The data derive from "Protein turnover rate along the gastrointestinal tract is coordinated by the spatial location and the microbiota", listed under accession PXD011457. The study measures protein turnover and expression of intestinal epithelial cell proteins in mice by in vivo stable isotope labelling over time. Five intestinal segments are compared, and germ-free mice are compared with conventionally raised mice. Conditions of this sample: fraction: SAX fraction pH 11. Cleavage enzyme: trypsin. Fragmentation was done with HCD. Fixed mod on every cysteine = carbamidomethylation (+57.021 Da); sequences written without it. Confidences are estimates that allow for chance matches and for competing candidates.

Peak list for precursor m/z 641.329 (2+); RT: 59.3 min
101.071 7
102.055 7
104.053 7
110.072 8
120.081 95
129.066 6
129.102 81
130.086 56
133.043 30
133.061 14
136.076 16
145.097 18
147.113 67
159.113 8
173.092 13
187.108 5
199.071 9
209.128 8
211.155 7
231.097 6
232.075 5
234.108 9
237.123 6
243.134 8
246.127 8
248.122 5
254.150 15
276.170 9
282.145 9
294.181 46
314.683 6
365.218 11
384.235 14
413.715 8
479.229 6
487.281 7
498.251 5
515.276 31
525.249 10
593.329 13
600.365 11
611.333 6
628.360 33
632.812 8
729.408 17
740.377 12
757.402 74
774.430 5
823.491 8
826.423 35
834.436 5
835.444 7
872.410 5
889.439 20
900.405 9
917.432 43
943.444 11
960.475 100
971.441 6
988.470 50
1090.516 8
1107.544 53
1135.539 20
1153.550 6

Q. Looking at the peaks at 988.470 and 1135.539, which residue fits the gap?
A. That is a gap of 147.069, so it matches phenylalanine (F) (residue mass 147.068).

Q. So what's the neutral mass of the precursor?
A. 1280.643 Da, the result of (m/z minus 1.00728) times 2.

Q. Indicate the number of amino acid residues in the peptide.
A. Peptide length = 10 residues.

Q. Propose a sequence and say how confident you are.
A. RVQMLECAFK
Probability: 0.99

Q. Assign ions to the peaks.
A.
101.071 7 Q immonium
102.055 7 E immonium
104.053 7 M immonium
110.072 8 ?
120.081 95 F immonium
129.066 6 ?
129.102 81 y1-H2O
130.086 56 y1-NH3
133.043 30 C(cam) immonium
133.061 14 ?
136.076 16 ?
145.097 18 ?
147.113 67 y1
159.113 8 ?
173.092 13 ?
187.108 5 ?
199.071 9 ?
209.128 8 ?
211.155 7 ?
231.097 6 ?
232.075 5 int(CA)
234.108 9 ?
237.123 6 ?
243.134 8 int(LE)
246.127 8 ?
248.122 5 ?
254.150 15 ?
276.170 9 y2-H2O
282.145 9 ?
294.181 46 y2
314.683 6 b5 2+
365.218 11 y3
384.235 14 b3
413.715 8 ?
479.229 6 ?
487.281 7 a4
498.251 5 b4-NH3
515.276 31 b4
525.249 10 y4
593.329 13 ?
600.365 11 a5
611.333 6 b5-NH3
628.360 33 b5
632.812 8 p-NH3 2+
729.408 17 a6
740.377 12 b6-NH3
757.402 74 b6
774.430 5 ?
823.491 8 ?
826.423 35 ?
834.436 5 ?
835.444 7 ?
872.410 5 ?
889.439 20 a7
900.405 9 b7-NH3
917.432 43 b7
943.444 11 ?
960.475 100 a8
971.441 6 b8-NH3
988.470 50 b8
1090.516 8 ?
1107.544 53 a9
1135.539 20 b9
1153.550 6 ?

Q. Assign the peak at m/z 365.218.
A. m/z 365.218 is due to y3, that is, the last 3 residues (AFK), charge 1+.

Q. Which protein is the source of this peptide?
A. ATP-binding cassette sub-family G member 5 (Abcg5, Q99PE8), residues 322 to 331.

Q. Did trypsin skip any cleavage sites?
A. Missed cleavage count: 1; located after R1.

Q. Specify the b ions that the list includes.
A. b3, b4, b5, b6, b7, b8 and b9.